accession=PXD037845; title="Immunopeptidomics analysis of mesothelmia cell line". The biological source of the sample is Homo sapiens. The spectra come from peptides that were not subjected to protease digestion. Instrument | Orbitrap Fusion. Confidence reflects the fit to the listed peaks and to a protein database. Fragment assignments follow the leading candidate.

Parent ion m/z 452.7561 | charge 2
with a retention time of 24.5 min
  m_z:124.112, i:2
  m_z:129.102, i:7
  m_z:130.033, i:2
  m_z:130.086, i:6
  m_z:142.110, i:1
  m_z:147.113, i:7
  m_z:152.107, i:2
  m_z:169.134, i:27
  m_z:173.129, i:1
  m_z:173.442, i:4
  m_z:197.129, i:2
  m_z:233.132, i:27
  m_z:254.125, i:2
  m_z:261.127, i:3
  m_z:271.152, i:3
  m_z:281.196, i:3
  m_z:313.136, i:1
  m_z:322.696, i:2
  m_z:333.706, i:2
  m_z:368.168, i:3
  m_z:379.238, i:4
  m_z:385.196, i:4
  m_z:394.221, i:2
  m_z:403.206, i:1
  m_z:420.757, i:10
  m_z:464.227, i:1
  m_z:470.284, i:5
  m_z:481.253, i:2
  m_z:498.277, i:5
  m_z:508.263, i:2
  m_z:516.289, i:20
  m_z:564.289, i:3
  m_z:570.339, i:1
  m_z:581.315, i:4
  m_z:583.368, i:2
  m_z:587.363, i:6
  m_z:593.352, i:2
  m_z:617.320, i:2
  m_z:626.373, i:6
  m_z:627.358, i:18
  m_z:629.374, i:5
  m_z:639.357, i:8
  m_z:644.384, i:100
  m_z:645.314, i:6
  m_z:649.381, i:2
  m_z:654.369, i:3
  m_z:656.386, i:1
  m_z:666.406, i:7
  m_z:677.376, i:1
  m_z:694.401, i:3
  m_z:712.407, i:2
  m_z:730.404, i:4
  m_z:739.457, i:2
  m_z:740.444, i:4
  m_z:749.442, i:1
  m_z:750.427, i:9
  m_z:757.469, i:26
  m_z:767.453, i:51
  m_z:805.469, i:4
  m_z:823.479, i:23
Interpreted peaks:
- 147.113: y1 +K
- 587.363: y5
- 644.384: y6 +G
- 322.696: y6^2
- 757.469: y7 +L
- 379.238: y7^2
- 261.127: b2 +M(+15.99)L
- 645.314: b6
- 129.102: y1-H2O
- 130.086: y1-NH3
- 570.339: y5-NH3
- 627.358: y6-NH3
- 740.444: y7-NH3
- 197.129: b2-CH4SO
- 581.315: b6-CH4SO
- 694.401: b7-CH4SO
- 233.132: a2
- 617.320: a6
- 420.757: precursor-CH4SO^2
- 271.152: int. RN
- 385.196: int. GGRN
Peptide: M(+15.99)LGGRNIK 0.99
Error: +1.8 ppm; Matched intensity: 52%; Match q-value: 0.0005; From protein: Poly(U)-binding-splicing factor PUF60 (PUF60, Q9UHX1); Taxon: Homo sapiens; Measured neutral mass: 903.498 Da; Residues the ladder does not order: G4-N6